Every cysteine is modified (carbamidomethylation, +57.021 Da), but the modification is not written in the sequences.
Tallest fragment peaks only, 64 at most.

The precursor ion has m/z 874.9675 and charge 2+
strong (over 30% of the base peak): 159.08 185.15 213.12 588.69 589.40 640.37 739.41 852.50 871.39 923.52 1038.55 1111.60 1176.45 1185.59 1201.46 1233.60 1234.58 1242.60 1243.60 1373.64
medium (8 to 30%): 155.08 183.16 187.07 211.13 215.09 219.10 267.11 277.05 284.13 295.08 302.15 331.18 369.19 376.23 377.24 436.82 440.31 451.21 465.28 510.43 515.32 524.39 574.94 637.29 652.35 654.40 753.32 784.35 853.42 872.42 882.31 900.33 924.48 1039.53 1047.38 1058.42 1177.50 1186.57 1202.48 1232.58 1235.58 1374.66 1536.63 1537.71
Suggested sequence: LVYMGFDALVAEAALR(+10)
Confidence: 99%
Molecular formula: C74[13C]6H127N15[15N]4O22S; Calculated mass: 1747.9206 Da; Precursor mass error: -0.1 ppm; Intensity explained: 44%; Cleavages seen: 11 of 15; Source protein: NEDD8 ultimate buster 1 (NUB1, Q9Y5A7); Protein positions: 498-513; Species: Homo sapiens; Precursor neutral mass: 1747.920 Da
Assigned peaks:
| m/z | ion |
|---|---|
| 1242.60 | y12+ |
| 185.15 | a2+ or y1+ |
| 1243.60 | y12+ isotope |
| 1038.55 | y10+ |
| 213.12 | b2+ |
| 739.41 | y7+ |
| 1373.64 | y13+ |
| 640.37 | y6+ |
| 923.52 | y9+ |
| 1185.59 | y11+ |
| 852.50 | y8+ |
| 376.23 | b3+ |
| 1374.66 | y13+ isotope |
| 1039.53 | y10+ isotope |
| 1537.71 | y14+ isotope |
| 1536.63 | y14+ |
| 1186.57 | y11+ isotope |
| 440.31 | y4+ |
| 924.48 | y9+ isotope |
| 369.19 | y3+ |
| 853.42 | y8+ isotope |

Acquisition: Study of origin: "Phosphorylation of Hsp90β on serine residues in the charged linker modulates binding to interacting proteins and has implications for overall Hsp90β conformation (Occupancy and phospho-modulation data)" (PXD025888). The sample was taken from Homo sapiens. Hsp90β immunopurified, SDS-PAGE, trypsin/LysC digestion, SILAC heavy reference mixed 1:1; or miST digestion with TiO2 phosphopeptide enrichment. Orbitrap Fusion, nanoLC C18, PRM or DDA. Run on Orbitrap Fusion. Fragment m/z values are accurate only to about 0.5.